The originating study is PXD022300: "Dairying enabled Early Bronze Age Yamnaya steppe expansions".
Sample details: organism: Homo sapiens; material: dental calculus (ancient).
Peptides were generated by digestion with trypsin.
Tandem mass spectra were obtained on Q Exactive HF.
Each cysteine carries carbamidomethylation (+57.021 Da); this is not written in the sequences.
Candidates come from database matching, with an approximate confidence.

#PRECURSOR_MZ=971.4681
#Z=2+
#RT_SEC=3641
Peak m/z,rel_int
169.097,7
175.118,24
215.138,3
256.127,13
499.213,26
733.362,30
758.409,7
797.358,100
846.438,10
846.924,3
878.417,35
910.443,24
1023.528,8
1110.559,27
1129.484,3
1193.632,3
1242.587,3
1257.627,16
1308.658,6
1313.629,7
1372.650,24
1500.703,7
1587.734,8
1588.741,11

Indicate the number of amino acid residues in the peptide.
It has 19 residues.

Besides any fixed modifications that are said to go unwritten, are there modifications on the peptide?
No, there is none to report.

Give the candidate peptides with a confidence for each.
VSPASGADFSLLPMSYGSR
Confidence: 99%

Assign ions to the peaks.
y7 = 797.358; y17 2+ = 878.417; y10 = 1110.559; PASGAD internal = 499.213; y1 = 175.118; y12 = 1372.650; y8 = 910.443; y11 = 1257.627; SPA internal = 256.127; y15 iso1 = 1588.741; y15 = 1587.734; y9 = 1023.528; y14 = 1500.703; b2-H2O = 169.097

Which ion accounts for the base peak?
Identity of m/z 797.358: y7 - the last 7 residues (PMSYGSR), charge 1+.

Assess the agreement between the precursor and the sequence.
Theory gives m/z 971.4724; the error is then -4.4 ppm.

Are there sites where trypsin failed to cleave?
No, none.

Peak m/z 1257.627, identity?
The annotation at m/z 1257.627 is y11, which stands for the last 11 residues (FSLLPMSYGSR), charge 1+.